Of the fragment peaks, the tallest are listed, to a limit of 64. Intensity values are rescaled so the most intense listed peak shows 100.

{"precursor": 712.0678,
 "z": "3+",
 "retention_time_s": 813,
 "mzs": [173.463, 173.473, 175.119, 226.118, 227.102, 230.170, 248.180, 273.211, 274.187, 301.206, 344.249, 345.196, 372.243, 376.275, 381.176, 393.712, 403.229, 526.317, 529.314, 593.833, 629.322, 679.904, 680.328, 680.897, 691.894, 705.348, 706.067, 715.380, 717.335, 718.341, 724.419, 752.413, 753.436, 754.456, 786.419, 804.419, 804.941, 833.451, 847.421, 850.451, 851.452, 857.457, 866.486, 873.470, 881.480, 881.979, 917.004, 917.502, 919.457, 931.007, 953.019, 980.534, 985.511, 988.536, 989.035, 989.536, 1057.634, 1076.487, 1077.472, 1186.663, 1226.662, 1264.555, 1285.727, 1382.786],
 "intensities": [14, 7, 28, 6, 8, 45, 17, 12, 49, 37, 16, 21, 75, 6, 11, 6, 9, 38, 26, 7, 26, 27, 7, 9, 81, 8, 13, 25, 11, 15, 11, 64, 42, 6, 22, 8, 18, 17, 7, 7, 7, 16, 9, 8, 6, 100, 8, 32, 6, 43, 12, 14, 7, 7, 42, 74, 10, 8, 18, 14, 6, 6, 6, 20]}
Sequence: [+229.1629]-AAPGPEPVEAK[+229.1629]PEEVR [0.99]
Modifications: a TMT 6/10/11-plex tag on the N-terminus and a TMT 6/10/11-plex tag on K11; Formula: C89[13C]8H158N22[15N]2O29; Intensity explained: 66%; Cleavages seen: 12 of 15; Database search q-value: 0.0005; Protein: Uncharacterized protein (CTHT_0052820, G0SDS5); Location: 3421-3436
Peak labels: 175.119: y1; 274.187: y2; 403.229: y3; 629.322: y5; 529.314: y7^2; 1186.663: y8; 593.833: y8^2; 1285.727: y9; 1382.786: y10; 691.894: y10^2; 804.941: y12^2; 833.451: y13^2; 881.979: y14^2; 917.502: y15^2; 301.206: b1; 372.243: b2; 526.317: b4; 752.413: b6; 753.436: b11^2; 866.486: b13^2; 931.007: b14^2; 980.534: b15^2; 873.470: y14-NH3^2; 273.211: a1; 344.249: a2; 724.419: a6; 706.067: prec-H2O^3; 226.118: internal APG; 227.102: internal PE; 381.176: internal PGPE; 230.170: intact tag

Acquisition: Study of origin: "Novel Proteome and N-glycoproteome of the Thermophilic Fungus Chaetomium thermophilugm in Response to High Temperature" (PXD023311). Species of origin: Thermochaetoides thermophila. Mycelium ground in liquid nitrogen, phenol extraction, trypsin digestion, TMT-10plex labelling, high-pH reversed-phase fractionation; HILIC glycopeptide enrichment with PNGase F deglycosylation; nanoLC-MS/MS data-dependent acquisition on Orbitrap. Experimental condition: strain: CGMCC 3.17990; material: mycelium; medium: CCM medium; time: 3 days growth; temperature: 30, 50 and 55 °C mixed in one TMT set; fraction: 5. The digest was prepared with trypsin. Which instrument and fragmentation? Q Exactive Plus and HCD.